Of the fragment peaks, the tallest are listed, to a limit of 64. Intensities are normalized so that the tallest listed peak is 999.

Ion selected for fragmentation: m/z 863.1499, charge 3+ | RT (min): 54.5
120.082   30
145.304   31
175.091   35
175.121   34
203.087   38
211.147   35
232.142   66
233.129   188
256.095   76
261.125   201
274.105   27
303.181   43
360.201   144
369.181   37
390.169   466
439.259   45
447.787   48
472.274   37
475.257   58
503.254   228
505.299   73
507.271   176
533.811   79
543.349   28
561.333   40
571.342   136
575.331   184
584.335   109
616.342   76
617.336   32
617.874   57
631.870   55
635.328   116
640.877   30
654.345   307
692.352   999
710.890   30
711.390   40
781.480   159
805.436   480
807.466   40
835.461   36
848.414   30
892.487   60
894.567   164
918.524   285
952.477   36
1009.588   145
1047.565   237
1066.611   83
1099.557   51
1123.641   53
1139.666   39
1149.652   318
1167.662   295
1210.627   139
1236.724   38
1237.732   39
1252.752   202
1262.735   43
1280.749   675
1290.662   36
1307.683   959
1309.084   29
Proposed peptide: AMIRVPLLDGTLPYEILGQFGAGR (0.99)
Monoisotopic mass: 2586.3992 Da
Error: +11.1 ppm
Explained intensity: 94%
Bonds covered: 20 of 23
Neutral mass: 2586.428 Da
Stretches of unproven order: A1-M2, I3-R4, P6-L7
Matched peaks: y1 at 175.121, y2 at 232.142, y3 at 303.181, y4 at 360.201, y5 at 507.271, y6 at 635.328, y7 at 692.352, y8 at 805.436, y9 at 918.524, y10 at 1047.565, y11 at 1210.627, y12 at 1307.683, y12++ at 654.345, y13++ at 710.890, b2 at 203.087, b4 at 472.274, b5 at 571.342, b7 at 781.480, b8 at 894.567, b8++ at 447.787, b9 at 1009.588, b9++ at 505.299, b10 at 1066.611, b10++ at 533.811, b11 at 1167.662, b11++ at 584.335, b12 at 1280.749, b12++ at 640.877, b15++ at 835.461, y12-NH3 at 1290.662, b11-H2O at 1149.652, b11-H2O++ at 575.331, b12-H2O at 1262.735, b12-H2O++ at 631.870, a2 at 175.091, a5 at 543.349, a11 at 1139.666, a12 at 1252.752, internal-PL at 211.147, internal-PY-CO at 233.129, internal-DGT-H2O at 256.095, internal-PY at 261.125, internal-DGT at 274.105, internal-PYE at 390.169, internal-PLLD at 439.259, internal-TLPY at 475.257, internal-LPYE at 503.254, internal-PYEIL at 616.342, immonium F at 120.082, y13++ isotope at 711.390

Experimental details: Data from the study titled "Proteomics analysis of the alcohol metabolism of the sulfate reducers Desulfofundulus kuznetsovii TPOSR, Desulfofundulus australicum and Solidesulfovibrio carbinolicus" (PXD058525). Conditions of this sample: material: cells; genotype: wild type; treatment: electron donor: methanol; dose: 20 mM; medium: sulfate basal medium with cobalt and vitamin B12; time: mid-exponential phase. The peptides come from proteins digested with trypsin. Measured on Orbitrap Exploris 480 (HCD).